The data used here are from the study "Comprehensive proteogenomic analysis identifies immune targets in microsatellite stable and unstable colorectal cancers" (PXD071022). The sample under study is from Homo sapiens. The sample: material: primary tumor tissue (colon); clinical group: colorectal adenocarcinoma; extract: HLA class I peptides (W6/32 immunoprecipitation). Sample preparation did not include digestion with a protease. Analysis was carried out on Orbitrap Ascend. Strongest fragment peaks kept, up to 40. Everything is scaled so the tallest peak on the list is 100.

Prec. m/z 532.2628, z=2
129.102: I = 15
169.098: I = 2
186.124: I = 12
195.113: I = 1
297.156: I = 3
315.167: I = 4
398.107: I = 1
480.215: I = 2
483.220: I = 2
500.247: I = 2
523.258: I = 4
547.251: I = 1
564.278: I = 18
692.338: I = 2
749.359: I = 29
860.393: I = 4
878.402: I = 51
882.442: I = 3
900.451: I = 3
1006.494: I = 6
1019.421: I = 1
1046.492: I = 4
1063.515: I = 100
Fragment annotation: 564.278: y4, 692.338: y5, 749.359: y6, 878.402: y7, 1006.494: y8, 186.124: b2, 315.167: b3, 500.247: b5, 882.442: b8, 547.251: y4-17, 860.393: y7-18, 169.098: b2-17, 297.156: b3-18, 483.220: b5-17, 523.258: precursor-18^2, 1063.515: precursor
First choice: GKEGQPREY 0.99
Formula: C45H70N14O16
Matched intensity: 90%
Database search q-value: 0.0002
Protein match: Parafibromin (CDC73, Q6P1J9)
Position in protein: 46-54